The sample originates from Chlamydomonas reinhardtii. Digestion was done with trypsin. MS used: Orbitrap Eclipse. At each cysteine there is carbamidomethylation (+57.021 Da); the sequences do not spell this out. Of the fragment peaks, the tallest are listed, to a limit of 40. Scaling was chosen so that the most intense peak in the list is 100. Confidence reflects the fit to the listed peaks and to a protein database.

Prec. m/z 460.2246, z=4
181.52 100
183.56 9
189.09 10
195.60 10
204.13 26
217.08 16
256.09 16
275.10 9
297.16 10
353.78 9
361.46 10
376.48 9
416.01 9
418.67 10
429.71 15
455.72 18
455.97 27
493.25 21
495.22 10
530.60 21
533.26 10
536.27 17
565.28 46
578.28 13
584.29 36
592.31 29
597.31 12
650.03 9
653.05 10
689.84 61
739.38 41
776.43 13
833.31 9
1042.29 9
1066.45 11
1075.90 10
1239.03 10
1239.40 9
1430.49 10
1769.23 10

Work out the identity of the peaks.
ion	m/z
y2 +GK	204.13
y5 +MKE	592.31
y7 +AL	776.43
y9(2+) +CE	533.26
y10(2+) +K	597.31
y12(2+) +GQ	689.84
y13(2+) +V	739.38
y13(3+)	493.25
y14(3+) +E	536.27
y15(3+) +S	565.28
y16(3+) +G	584.29
p-H2O(4+)	455.72
int SE-CO	189.09
int SE	217.08
p-H2O(4+) M+1	455.97

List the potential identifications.
SGSEVGQKCEALMKEGK
ID confidence: almost certain

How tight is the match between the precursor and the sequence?
theoretical_mz=460.2250; error=-0.9 ppm.

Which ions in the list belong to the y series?
y2, y5, y7, y9, y10, y12, y13, y14, y15 and y16.

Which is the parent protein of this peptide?
adenylate kinase (CHLRE_01g029750v5, A0A2K3E6L7), residues 321 to 337; the same sequence is also encoded elsewhere (other genes: 1).